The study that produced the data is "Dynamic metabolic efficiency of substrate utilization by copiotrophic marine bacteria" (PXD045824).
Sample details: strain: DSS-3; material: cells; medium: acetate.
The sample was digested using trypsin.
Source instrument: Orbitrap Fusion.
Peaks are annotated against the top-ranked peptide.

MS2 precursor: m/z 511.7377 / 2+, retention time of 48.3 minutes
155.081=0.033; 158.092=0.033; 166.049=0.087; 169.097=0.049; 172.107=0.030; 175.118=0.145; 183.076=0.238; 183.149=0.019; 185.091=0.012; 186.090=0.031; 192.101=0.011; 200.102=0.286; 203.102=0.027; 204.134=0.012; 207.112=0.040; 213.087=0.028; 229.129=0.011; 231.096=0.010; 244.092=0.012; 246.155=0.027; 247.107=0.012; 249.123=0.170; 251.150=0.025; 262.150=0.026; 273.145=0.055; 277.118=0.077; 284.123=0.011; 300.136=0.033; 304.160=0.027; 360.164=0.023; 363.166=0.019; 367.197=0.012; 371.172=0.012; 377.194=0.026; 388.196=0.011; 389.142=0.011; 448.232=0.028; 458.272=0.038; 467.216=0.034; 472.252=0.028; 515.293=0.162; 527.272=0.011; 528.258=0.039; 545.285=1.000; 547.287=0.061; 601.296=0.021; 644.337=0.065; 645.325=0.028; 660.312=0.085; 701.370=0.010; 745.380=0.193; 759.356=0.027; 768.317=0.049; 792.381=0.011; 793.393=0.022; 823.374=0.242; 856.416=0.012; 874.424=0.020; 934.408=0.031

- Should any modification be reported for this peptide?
  None.

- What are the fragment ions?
  545.285,y5+
200.102,b2+
823.374,y7+
183.076,b2-NH3+
175.118,y1+
660.312,y6+
273.145,y5++
169.097,internal PA
528.258,y5-NH3+
467.216,y8-H2O++
158.092,y1-NH3+
300.136,internal PAM
934.408,y8-NH3+
172.107,a2+
213.087,internal DP
448.232,y4+
246.155,y2+
377.194,y3+
363.166,b3+
371.172,internal PAMA
185.091,internal DP-CO
284.123,internal DPA
229.129,y2-NH3+

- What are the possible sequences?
  AQYDPAMAR
ID confidence: very high
Likely co-fragmented peptide: FETEGPVSR, charge 2, m/z 511.25; its peaks: y2+ 262.150, b2+ 277.118, y4+ 458.272, y5+ 515.293, y6+ 644.337, y7+ 745.380, y8+ 874.424